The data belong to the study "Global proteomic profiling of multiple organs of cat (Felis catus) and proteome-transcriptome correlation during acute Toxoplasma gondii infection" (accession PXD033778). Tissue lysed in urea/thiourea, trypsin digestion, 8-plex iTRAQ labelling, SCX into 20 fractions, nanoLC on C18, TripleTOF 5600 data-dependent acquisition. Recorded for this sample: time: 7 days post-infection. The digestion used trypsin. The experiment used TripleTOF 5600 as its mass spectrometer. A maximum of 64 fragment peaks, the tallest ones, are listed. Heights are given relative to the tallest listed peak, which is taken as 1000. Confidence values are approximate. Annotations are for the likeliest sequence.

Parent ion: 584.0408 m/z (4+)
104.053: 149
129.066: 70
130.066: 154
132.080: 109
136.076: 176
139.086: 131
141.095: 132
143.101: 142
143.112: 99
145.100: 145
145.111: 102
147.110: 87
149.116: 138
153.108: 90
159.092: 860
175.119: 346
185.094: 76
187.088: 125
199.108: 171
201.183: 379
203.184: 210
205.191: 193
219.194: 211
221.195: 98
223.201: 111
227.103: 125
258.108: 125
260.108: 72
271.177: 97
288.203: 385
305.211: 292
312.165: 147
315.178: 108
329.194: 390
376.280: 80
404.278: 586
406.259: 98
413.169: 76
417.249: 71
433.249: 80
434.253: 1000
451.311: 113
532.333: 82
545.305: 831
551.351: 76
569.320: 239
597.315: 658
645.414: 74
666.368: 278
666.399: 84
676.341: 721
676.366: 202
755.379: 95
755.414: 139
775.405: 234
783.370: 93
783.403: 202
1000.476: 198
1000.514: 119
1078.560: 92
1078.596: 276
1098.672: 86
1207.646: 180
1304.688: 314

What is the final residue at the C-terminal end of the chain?
R = arginine.

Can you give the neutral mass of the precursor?
Using (m/z − 1.00728) × 4, the mass is 2332.134 Da.

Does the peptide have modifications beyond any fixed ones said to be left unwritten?
Yes, the peptide carries an iTRAQ 8-plex tag on the N-terminus and an iTRAQ 8-plex tag on K11.

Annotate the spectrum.
175.119	y1
329.194	y3
1078.596	y7
1207.646	y8
1304.688	y9
434.253	b1
597.315	b2
783.403	b3
312.165	y3-NH3
406.259	a1
569.320	a2
755.414	a3
413.169	int(PEGE)
104.053	imm(M)
136.076	imm(Y)
159.092	imm(W)
305.211	tag ion

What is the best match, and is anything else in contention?
[iTRAQ8plex]-EYWMDPEGEMK[iTRAQ8plex]PGR
P(correct): 99%

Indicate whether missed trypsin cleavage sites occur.
Count: 0.

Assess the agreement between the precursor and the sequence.
Calculated m/z 584.0433 implies an error of -4.3 ppm.

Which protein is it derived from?
Activated RNA polymerase II transcriptional coactivator p15 (FBXO28, A0ABI7YI93), residues 273 to 286.